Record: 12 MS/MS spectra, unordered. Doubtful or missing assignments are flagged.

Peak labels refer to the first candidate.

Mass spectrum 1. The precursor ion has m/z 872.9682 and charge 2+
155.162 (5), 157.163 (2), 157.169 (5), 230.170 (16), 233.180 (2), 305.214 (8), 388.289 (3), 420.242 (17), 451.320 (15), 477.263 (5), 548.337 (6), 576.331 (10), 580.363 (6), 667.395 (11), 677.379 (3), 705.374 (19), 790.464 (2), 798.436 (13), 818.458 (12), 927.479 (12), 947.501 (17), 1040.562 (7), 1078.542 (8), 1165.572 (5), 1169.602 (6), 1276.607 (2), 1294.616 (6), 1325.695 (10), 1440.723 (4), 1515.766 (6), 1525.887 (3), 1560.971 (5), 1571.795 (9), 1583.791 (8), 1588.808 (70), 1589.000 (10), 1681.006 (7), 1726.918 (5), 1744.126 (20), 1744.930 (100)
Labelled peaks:
mz,ion
451.320,y1 +K(tmtpro)
580.363,y2 +E
667.395,y3 +S
798.436,y4 +M
927.479,y5 +E
1040.562,y6 +I
1169.602,y7 +E
1325.695,y9 +GV
420.242,b1 +(tmtpro)-N(deam)
477.263,b2 +G
576.331,b3 +V
705.374,b4 +E
818.458,b5 +I
947.501,b6 +E
1078.542,b7 +M
1165.572,b8 +S
1294.616,b9 +E
1276.607,b9-H2O
548.337,a3
677.379,a4
790.464,a5
1744.930,precursor
305.214,tag ion
Top candidate: (tmtpro)-N(deam)GVEIEMSEK(tmtpro) (0.99)

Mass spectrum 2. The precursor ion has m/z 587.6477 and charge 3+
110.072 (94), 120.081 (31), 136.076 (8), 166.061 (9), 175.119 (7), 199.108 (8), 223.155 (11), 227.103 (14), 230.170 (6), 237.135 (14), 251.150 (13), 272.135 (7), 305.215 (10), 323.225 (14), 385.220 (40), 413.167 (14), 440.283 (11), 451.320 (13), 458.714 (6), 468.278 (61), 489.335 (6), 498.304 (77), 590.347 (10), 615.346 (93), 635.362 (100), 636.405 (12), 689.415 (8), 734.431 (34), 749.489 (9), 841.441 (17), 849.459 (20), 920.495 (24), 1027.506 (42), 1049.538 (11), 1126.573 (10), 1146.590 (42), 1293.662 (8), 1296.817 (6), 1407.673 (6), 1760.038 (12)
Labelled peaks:
mz,ion
175.119,y1 +R
272.135,y2 +D(-h2o)
385.220,y3 +L
498.304,y4 +L
635.362,y5 +H
734.431,y6 +V
849.459,y7 +D
920.495,y8 +A
1049.538,y9 +E
1146.590,y10 +P
1293.662,y11 +F
468.278,b1 +(tmtpro)-Y
615.346,b2 +F
841.441,b4 +PE
1027.506,b6 +AD
1126.573,b7 +V
440.283,a1
199.108,int(PE-CO)
223.155,int(HL-CO)
227.103,int(PE)
237.135,int(VH)
251.150,int(HL)
413.167,int(PEAD)
110.072,Imm-H
120.081,Imm-F
136.076,Imm-Y
305.215,tag ion
Top candidate: (tmtpro)-YFPEADVHLLD(-h2o)R (0.90)

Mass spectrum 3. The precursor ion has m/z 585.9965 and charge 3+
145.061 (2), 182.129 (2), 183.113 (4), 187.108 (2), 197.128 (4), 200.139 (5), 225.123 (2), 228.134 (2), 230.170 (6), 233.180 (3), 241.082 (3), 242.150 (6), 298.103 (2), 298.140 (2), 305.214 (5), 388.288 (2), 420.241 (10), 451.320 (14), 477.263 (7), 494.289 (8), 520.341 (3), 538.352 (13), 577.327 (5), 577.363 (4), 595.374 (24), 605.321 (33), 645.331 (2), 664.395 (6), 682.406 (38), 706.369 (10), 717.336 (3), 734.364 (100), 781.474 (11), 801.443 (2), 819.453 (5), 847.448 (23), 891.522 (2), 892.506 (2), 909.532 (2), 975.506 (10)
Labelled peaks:
mz,ion
451.320,y1 +K(tmtpro)
538.352,y2 +S
595.374,y3 +G
682.406,y4 +S
781.474,y5 +V
909.532,y6 +Q
420.241,b1 +(tmtpro)-N(deam)
477.263,b2 +G
605.321,b3 +Q
734.364,b4 +E
847.448,b5 +I
975.506,b6 +Q
520.341,y2-H2O
577.363,y3-H2O
664.395,y4-H2O
891.522,y6-H2O
892.506,y6-NH3
717.336,b4-NH3
577.327,a3
706.369,a4
819.453,a5
145.061,int(SG)
187.108,int(VS)
200.139,int(QV-CO)
228.134,int(QV)
242.150,int(IQ)
305.214,tag ion
Top candidate: (tmtpro)-N(deam)GQEIQVSGSK(tmtpro) (0.99)

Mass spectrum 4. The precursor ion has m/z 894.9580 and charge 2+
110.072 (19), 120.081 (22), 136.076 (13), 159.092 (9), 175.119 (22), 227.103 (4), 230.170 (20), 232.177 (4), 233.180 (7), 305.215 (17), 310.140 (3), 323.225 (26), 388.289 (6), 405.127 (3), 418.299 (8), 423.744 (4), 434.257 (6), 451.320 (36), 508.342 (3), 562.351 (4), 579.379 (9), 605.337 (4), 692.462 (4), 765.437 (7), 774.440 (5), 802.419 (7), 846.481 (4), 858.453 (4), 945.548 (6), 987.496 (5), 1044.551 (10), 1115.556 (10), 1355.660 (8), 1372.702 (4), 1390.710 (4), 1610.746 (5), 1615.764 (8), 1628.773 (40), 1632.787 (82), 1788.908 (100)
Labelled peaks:
mz,ion
175.119,y1 +R
802.419,y6
1044.551,y8 +LE
1355.660,y11 +VD(-h2o)D
434.257,b1 +(tmtpro)-E
858.453,b5
987.496,b6 +E
1115.556,b7 +Q
1788.908,precursor
159.092,Imm-W
305.215,tag ion
Top candidate: (tmtpro)-EVD(-h2o)DLEQWIAER (0.20); else (tmtpro)-EVDD(-h2o)LEQWIAER (0.20); else anything else (0.60)

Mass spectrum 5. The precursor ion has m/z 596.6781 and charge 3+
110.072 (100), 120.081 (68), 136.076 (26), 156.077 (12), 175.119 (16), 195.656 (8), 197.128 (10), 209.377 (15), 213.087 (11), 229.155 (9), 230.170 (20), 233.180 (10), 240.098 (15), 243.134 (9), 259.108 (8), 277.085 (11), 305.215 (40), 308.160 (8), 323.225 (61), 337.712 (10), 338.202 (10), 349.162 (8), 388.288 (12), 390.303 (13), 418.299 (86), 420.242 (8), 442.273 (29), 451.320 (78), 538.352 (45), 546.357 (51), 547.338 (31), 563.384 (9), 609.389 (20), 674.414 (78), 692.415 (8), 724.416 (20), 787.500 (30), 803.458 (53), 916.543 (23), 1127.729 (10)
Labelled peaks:
mz,ion
451.320,y1 +K(tmtpro)
538.352,y2 +S
609.389,y3 +A
724.416,y4 +D
418.299,b1 +(tmtpro)-I
546.357,b2 +Q
674.414,b3 +Q
787.500,b4 +I
916.543,b5 +E
390.303,a1
243.134,int(IE)
120.081,Imm-F
305.215,tag ion
Top candidate: (tmtpro)-IQQIEFDASK(tmtpro) picked at isotope +1 (0.99)

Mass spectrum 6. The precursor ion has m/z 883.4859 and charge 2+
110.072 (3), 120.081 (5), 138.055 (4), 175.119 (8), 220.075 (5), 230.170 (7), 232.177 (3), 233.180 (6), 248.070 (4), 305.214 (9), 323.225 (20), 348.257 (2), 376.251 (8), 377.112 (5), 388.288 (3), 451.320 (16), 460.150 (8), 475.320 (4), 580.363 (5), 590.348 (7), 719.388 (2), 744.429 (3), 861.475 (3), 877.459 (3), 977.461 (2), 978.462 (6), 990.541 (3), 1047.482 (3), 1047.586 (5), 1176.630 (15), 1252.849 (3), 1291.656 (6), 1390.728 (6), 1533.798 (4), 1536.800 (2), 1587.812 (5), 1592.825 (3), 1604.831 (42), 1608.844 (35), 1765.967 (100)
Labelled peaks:
mz,ion
175.119,y1 +R
376.251,b1 +(tmtpro)-A
475.320,b2 +V
590.348,b3 +D
719.388,b4 +E
877.459,b6 +TG
990.541,b7 +I
348.257,a1
305.214,tag ion
Top candidate: (tmtpro)-AVDETGITVASLER picked at isotope +1 (0.85); else anything else (0.15)

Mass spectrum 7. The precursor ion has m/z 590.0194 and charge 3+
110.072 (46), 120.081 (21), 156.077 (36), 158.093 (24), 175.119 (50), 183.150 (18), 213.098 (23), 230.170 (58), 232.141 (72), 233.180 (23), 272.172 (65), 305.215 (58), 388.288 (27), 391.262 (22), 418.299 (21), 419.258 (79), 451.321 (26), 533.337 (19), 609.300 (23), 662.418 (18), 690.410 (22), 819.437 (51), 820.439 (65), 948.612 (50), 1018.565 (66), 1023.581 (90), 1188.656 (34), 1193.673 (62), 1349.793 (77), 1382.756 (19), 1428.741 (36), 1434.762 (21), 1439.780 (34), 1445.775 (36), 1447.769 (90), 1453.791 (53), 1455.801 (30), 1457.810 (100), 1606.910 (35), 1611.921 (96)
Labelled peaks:
mz,ion
175.119,y1 +R
232.141,y2 +G
609.300,y5 +FTE
819.437,y7 +PI
419.258,b1 +(tmtpro)-N
948.612,b3 +PK(tmtpro)
158.093,y1-NH3
391.262,a1
120.081,Imm-F
305.215,tag ion
820.439,y7 13C
Top candidate: (tmtpro)-NPK(tmtpro)PIFTEGR picked at isotope +1 (0.99)

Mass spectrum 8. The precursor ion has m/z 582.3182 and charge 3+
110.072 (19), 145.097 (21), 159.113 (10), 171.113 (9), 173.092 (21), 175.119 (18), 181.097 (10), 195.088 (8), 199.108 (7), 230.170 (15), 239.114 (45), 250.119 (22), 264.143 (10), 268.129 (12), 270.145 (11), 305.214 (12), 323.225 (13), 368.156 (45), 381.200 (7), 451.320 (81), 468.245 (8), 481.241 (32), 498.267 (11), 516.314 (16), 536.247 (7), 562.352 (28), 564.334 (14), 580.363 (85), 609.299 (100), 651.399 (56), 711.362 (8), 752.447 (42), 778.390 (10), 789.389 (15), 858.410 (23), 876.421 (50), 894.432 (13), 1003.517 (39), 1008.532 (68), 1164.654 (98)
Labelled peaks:
mz,ion
451.320,y1 +K(tmtpro)
580.363,y2 +E
651.399,y3 +A
752.447,y4 +T
239.114,b2 +TH
368.156,b3 +E
481.241,b4 +I
609.299,b5 +Q
894.432,b8 +PTS
562.352,y2-H2O
789.389,b7-H2O
876.421,b8-H2O
145.097,int(TA-CO)
171.113,int(PT-CO)
173.092,int(TA)
181.097,int(PT-H2O)
199.108,int(PT)
468.245,int(EIQP)
110.072,Imm-H
305.214,tag ion
Top candidate: THEIQPTSVTAEK(tmtpro) (0.99)

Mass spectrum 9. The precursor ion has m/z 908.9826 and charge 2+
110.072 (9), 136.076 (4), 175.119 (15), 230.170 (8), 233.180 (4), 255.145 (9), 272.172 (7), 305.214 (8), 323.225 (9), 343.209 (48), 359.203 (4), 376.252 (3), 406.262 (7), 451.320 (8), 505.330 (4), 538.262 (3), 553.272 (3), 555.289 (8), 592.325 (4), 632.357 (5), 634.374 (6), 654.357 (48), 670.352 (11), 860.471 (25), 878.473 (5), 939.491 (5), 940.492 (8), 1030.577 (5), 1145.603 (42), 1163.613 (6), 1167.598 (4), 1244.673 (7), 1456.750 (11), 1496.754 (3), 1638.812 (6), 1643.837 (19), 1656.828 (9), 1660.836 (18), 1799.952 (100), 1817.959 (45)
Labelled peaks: none made
Top candidate: unassigned

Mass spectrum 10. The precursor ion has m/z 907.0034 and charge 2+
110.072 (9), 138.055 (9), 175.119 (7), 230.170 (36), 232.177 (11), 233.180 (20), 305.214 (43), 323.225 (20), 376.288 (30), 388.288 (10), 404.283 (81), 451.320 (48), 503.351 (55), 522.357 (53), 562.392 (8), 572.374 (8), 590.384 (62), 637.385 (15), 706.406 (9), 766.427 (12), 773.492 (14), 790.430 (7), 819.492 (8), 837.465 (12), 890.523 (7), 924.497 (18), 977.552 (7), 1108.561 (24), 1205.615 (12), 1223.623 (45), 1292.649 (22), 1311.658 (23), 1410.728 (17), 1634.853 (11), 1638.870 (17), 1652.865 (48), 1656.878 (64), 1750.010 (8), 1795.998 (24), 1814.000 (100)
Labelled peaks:
mz,ion
451.320,y1 +K(tmtpro)
522.357,y2 +A
637.385,y3 +D
766.427,y4 +E
837.465,y5 +A
924.497,y6 +S
1223.623,y8 +PW(ox)
404.283,b1 +(tmtpro)-V
503.351,b2 +V
590.384,b3 +S
1108.561,y7-H2O
1205.615,y8-H2O
1292.649,y9-H2O
572.374,b3-H2O
376.288,a1
562.392,a3
305.214,tag ion
Top candidate: (tmtpro)-VVSPW(ox)SAEDAK(tmtpro) (0.55); else (tmtpro)-VVSP(ox)WSAEDAK(tmtpro) (0.15); else anything else (0.30)

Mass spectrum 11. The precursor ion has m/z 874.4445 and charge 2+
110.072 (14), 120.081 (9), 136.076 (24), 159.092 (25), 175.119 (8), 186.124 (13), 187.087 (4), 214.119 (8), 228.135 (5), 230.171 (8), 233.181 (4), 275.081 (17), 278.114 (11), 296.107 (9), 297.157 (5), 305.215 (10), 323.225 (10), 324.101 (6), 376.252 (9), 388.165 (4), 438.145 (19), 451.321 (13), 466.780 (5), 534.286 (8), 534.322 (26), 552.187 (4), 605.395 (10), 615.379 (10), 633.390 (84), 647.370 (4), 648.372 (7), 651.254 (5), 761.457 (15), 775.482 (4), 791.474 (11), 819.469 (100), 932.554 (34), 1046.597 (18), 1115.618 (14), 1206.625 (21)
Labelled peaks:
mz,ion
376.252,b1 +(tmtpro)-A
534.322,b3 +GT
633.390,b4 +V
819.469,b5 +W
932.554,b6 +I
1046.597,b7 +N
1206.625,b8 +C(cam)
615.379,b4-H2O
605.395,a4
791.474,a5
186.124,int(NV-CO)
214.119,int(NV)
228.135,int(IN)
275.081,int(NC(cam))
278.114,int(YN)
296.107,int(C(cam)Y-CO)
324.101,int(C(cam)Y)
388.165,int(INC(cam))
438.145,int(NC(cam)Y)
552.187,int(NC(cam)YN)
120.081,Imm-F
136.076,Imm-Y
159.092,Imm-W
305.215,tag ion
Top candidate: (tmtpro)-AGTVWINC(cam)YNVF (0.99)

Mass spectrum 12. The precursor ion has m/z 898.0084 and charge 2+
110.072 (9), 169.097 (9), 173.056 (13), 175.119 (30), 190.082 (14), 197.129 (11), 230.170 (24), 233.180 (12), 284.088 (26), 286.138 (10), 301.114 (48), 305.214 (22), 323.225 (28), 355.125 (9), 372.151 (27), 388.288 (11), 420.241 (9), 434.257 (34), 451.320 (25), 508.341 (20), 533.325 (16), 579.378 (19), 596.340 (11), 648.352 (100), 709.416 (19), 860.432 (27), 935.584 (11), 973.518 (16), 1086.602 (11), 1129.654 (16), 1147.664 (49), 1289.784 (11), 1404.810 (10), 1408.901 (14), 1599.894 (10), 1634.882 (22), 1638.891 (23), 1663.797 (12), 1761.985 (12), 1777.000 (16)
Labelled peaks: none made
Top candidate: unidentified

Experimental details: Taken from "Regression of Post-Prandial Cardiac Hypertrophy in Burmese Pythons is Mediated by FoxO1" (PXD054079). Sample source (organism): Python bivittatus. Enzyme: trypsin. For these measurements the instrument was Q Exactive HF-X. The peak lists were processed by MaxQuant, which moves fragments of known charge to their 1+ m/z.